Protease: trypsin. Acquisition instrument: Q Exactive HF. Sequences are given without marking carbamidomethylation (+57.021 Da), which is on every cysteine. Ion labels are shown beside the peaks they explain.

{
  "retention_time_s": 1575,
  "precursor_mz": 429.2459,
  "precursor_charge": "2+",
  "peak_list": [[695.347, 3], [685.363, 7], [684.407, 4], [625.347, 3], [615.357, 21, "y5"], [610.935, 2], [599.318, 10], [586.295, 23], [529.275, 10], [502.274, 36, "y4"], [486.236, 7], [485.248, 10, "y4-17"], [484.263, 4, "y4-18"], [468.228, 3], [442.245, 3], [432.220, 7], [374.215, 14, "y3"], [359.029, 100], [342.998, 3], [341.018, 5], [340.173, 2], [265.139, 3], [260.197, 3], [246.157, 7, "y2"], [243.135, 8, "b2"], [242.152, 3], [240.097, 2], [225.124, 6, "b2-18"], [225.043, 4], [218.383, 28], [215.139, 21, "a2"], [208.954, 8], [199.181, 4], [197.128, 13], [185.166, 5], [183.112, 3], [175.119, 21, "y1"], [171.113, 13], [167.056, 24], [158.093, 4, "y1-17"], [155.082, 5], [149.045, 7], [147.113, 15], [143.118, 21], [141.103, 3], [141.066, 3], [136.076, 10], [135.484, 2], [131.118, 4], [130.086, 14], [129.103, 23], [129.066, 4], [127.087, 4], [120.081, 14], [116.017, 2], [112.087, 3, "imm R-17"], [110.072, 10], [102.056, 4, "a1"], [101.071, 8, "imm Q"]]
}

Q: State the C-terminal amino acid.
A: Arginine, R.

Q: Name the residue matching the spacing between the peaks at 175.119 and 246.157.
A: The gap comes to 71.038. The residue that fits is alanine (A), residue mass 71.037.

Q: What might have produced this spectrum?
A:
* ELIQQAR (prob. 99%)

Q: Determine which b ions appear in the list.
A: b2.

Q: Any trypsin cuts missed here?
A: No.

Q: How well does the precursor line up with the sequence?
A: The calculated m/z equals 429.2456; accordingly, the error equals +0.7 ppm.